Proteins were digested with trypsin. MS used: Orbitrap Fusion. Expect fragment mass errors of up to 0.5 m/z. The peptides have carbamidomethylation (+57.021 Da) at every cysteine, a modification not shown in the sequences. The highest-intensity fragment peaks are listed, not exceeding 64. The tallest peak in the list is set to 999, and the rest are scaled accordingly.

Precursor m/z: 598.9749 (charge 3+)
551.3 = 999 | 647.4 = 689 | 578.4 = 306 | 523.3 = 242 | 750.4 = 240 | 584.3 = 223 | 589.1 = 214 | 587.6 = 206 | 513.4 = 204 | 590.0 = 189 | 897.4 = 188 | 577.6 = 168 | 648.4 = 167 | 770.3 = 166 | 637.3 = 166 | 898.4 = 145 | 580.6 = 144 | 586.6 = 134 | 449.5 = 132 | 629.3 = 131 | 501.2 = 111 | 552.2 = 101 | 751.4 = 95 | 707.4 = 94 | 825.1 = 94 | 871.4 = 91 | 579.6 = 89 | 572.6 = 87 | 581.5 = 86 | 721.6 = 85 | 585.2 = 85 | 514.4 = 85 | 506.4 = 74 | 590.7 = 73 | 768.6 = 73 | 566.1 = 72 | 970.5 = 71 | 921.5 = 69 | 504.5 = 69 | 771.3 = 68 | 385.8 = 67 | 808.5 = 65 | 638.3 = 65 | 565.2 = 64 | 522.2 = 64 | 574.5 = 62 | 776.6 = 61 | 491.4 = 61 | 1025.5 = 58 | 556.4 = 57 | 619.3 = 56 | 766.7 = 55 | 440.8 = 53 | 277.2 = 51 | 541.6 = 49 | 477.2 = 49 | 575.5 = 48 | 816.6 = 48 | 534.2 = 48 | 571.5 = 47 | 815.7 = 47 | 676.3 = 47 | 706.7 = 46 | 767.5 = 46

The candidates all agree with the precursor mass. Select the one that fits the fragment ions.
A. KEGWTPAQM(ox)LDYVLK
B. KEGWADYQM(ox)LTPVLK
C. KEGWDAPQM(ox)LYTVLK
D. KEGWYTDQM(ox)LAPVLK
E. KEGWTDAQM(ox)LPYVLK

KEGWTPAQM(ox)LDYVLK, listed as A.

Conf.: 0.99
Ion assignments: 385.8 b7++; 449.5 y7++ or b8++; 501.2 b4+; 513.4 y8++; 523.3 b9++; 584.3 b5-H2O+; 585.2 b5-H2O+ M+1; 619.3 y5-H2O+; 637.3 y5+; 638.3 y5+ M+1; 647.4 y11++; 750.4 y6+; 751.4 y6+ M+1; 768.6 b13++; 770.3 b7+; 771.3 b7+ M+1; 825.1 b14++ or y14-H2O++; 897.4 y7+; 1025.5 y8+